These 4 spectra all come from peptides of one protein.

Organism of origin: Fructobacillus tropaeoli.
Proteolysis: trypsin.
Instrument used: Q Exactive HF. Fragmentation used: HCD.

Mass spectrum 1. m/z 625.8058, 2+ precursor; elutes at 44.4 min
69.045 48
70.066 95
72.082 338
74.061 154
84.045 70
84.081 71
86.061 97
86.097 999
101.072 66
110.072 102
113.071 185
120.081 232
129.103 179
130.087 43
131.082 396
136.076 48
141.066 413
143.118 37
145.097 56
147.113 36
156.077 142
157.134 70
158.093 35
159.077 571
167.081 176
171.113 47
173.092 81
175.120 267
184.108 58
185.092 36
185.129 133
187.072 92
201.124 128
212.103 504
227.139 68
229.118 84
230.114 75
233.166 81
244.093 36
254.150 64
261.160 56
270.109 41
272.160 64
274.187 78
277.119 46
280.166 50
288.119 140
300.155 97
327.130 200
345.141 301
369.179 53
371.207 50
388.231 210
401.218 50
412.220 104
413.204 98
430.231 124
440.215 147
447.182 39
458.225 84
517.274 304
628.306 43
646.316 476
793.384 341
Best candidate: GTADLFEENVR 99%
Annotated peaks: [(175.120, "y1+"), (274.187, "y2+"), (388.231, "y3+"), (517.274, "y4+"), (646.316, "y5+"), (793.384, "y6+"), (159.077, "b2+"), (230.114, "b3+"), (345.141, "b4+"), (458.225, "b5+"), (158.093, "y1-NH3+"), (371.207, "y3-NH3+"), (628.306, "y5-H2O+"), (141.066, "b2-H2O+"), (212.103, "b3-H2O+"), (327.130, "b4-H2O+"), (440.215, "b5-H2O+"), (131.082, "a2+"), (430.231, "a5+"), (145.097, "TA-CO internal"), (173.092, "TA internal"), (187.072, "AD internal"), (201.124, "DL-CO internal"), (229.118, "DL internal"), (233.166, "LF-CO internal"), (244.093, "EN internal"), (261.160, "LF internal"), (270.109, "TAD-H2O internal"), (277.119, "FE internal"), (288.119, "TAD internal"), (300.155, "ADL internal"), (72.082, "Imm-V"), (74.061, "Imm-T"), (84.045, "Imm-E-H2O"), (86.097, "Imm-L/I"), (120.081, "Imm-F")]

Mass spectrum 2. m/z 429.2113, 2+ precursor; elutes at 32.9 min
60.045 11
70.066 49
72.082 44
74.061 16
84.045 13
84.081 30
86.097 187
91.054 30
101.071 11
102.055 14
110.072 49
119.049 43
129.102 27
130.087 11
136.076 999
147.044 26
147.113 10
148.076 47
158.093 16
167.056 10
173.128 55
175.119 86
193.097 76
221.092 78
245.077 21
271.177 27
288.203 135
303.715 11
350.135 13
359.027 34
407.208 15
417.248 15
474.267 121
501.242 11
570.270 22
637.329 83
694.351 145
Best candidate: YGYGEIR 99%
Annotated peaks: [(175.119, "y1+"), (288.203, "y2+"), (417.248, "y3+"), (474.267, "y4+"), (637.329, "y5+"), (694.351, "y6+"), (221.092, "b2+"), (158.093, "y1-NH3+"), (271.177, "y2-NH3+"), (193.097, "a2+"), (350.135, "YGE internal"), (84.045, "Imm-E-H2O"), (86.097, "Imm-L/I"), (102.055, "Imm-E"), (136.076, "Imm-Y")]

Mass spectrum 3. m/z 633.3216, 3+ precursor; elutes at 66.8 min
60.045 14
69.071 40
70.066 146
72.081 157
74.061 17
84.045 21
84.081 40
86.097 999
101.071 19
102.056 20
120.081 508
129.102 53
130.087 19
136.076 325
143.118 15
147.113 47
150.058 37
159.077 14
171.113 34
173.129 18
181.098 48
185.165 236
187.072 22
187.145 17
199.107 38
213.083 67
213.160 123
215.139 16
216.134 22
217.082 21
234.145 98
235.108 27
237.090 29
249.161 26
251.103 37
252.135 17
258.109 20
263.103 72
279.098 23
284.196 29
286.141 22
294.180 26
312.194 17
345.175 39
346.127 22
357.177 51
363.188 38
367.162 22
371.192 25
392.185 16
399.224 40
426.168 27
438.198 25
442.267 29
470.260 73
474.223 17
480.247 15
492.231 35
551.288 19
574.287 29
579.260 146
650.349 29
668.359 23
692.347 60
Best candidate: IVADAPTIFDYLSEESK 99%
Annotated peaks: [(147.113, "y1+"), (74.061, "y1++"), (234.145, "y2+"), (363.188, "y3+"), (492.231, "y4+"), (579.260, "y5+"), (692.347, "y6+"), (213.160, "b2+"), (284.196, "b3+"), (399.224, "b4+"), (470.260, "b5+"), (668.359, "b7+"), (129.102, "y1-H2O+"), (130.087, "y1-NH3+"), (216.134, "y2-H2O+"), (345.175, "y3-H2O+"), (474.223, "y4-H2O+"), (650.349, "b7-H2O+"), (185.165, "a2+"), (442.267, "a5+"), (143.118, "VA-CO internal"), (159.077, "AD-CO internal"), (171.113, "VA internal"), (181.098, "PT-H2O internal"), (187.072, "AD internal"), (187.145, "TI-CO internal"), (199.107, "PT internal"), (215.139, "TI internal"), (217.082, "SE internal"), (235.108, "FD-CO internal"), (251.103, "DY-CO internal"), (258.109, "ADA internal"), (263.103, "FD internal"), (279.098, "DY internal"), (286.141, "VAD internal"), (294.180, "PTI-H2O internal"), (312.194, "PTI internal"), (346.127, "SEE internal"), (357.177, "VADA internal"), (426.168, "FDY internal"), (574.287, "PTIFD internal"), (60.045, "Imm-S"), (70.066, "Imm-P"), (72.081, "Imm-V"), (84.045, "Imm-E-H2O"), (84.081, "Imm-K-NH3"), (86.097, "Imm-L/I"), (102.056, "Imm-E"), (120.081, "Imm-F"), (136.076, "Imm-Y")]

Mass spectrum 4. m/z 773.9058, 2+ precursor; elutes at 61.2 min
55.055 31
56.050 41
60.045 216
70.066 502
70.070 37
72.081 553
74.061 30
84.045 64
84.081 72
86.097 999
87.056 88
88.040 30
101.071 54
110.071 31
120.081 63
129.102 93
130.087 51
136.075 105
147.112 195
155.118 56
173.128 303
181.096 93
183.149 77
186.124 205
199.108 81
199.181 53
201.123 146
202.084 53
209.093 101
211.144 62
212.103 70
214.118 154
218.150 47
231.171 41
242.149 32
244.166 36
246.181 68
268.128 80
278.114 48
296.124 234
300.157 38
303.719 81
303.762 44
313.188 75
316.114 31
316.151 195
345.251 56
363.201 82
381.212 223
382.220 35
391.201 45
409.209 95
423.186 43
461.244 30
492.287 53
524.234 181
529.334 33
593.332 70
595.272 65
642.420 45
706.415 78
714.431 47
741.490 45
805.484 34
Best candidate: EPSLDAEVITM[+15.9949]VVK 99%
Annotated peaks: [(147.112, "y1+"), (246.181, "y2+"), (345.251, "y3+"), (492.287, "y4+"), (593.332, "y5+"), (706.415, "y6+"), (805.484, "y7+"), (129.102, "y1-H2O+"), (130.087, "y1-NH3+"), (529.334, "y5-CH4SO+"), (642.420, "y6-CH4SO+"), (741.490, "y7-CH4SO+"), (209.093, "b2-H2O+"), (296.124, "b3-H2O+"), (409.209, "b4-H2O+"), (524.234, "b5-H2O+"), (595.272, "b6-H2O+"), (199.108, "a2+"), (173.128, "SL-CO internal"), (201.123, "SL internal"), (300.157, "LDA internal"), (316.114, "DAE internal"), (316.151, "SLD internal"), (461.244, "VITM[+15.9949] internal"), (60.045, "Imm-S"), (70.066, "Imm-P"), (72.081, "Imm-V"), (74.061, "Imm-T"), (84.045, "Imm-E-H2O"), (84.081, "Imm-K-NH3"), (86.097, "Imm-L/I"), (88.040, "Imm-D")]

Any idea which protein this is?
Histidine--tRNA ligase (hisS, A0ABN9YIN2).

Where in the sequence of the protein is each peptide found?
GTADLFEENVR (22-32), YGYGEIR (48-54), EPSLDAEVITMVVK (152-165), IVADAPTIFDYLSEESK (232-248).

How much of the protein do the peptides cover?
11% of the protein: 49 of 445 residues.